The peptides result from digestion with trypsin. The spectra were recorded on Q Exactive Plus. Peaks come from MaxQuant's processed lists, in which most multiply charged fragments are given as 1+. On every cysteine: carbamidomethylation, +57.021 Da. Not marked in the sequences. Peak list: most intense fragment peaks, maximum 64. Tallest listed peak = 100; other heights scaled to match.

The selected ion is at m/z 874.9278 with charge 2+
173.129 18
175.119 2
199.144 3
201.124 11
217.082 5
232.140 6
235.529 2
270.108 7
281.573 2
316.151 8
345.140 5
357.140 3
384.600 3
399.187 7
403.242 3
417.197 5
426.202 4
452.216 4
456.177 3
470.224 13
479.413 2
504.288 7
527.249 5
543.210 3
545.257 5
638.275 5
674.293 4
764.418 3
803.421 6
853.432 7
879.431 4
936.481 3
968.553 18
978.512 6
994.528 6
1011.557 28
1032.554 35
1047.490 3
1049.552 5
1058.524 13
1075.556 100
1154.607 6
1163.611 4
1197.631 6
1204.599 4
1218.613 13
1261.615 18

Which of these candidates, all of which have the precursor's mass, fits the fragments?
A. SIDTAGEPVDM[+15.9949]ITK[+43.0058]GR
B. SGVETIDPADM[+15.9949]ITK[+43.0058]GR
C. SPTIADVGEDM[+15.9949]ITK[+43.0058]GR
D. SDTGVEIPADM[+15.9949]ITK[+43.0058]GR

(A)
Count the b and y ions that match: 14 for A, 6 for B, 6 for C and 6 for D.

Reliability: 90%
What each peak is: a2 (173.129), y1 (175.119), b2 (201.124), int(DT) (217.082), y2 (232.140), b3 (316.151), int(DTAG) (345.140), b4-H2O (399.187), y3 (403.242), b4 (417.197), b5-H2O (470.224), y4 (504.288), b6-H2O (527.249), b6 (545.257), b7 (674.293), y7 (879.431), y8 (978.512), y9-CH4SO (1011.557), y9-NH3 (1058.524), y9 (1075.556), y10 (1204.599), y11 (1261.615)